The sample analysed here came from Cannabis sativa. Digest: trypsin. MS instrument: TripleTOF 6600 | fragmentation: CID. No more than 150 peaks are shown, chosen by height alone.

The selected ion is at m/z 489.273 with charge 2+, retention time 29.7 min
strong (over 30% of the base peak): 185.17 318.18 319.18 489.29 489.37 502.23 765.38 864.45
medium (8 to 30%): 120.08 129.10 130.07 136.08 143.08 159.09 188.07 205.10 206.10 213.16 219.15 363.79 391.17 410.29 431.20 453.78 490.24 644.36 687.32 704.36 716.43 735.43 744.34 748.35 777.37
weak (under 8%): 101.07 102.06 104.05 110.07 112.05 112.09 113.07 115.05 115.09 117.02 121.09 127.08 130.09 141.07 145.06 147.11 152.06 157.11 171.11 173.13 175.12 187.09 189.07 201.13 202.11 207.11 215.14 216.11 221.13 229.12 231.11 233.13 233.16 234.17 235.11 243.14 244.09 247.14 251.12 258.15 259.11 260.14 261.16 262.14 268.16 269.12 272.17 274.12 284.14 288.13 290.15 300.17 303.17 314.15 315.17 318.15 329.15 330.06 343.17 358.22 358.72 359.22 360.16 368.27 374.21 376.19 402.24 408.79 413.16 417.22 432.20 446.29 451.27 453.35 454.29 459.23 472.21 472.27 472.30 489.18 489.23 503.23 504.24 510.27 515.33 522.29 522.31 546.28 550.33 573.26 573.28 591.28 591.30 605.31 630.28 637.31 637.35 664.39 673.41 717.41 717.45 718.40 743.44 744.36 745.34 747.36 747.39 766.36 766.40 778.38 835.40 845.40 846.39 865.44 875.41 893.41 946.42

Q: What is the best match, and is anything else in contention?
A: IVQDFIDK - 98%

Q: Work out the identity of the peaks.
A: 765.38 is y6 | 185.17 is a2 | 864.45 is y7 | 748.35 is y6-17 | 120.08 is imm. F | 213.16 is b2 | 129.10 is y1-18 | 262.14 is y2 | 637.31 is y5 | 747.36 is y6-18 | 147.11 is y1 | 522.29 is y4 | 504.24 is internal QDFI | 101.07 is imm. Q | 121.09 is imm. F 13C | 130.09 is y1-17

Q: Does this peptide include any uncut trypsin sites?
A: Missed cleavages: none.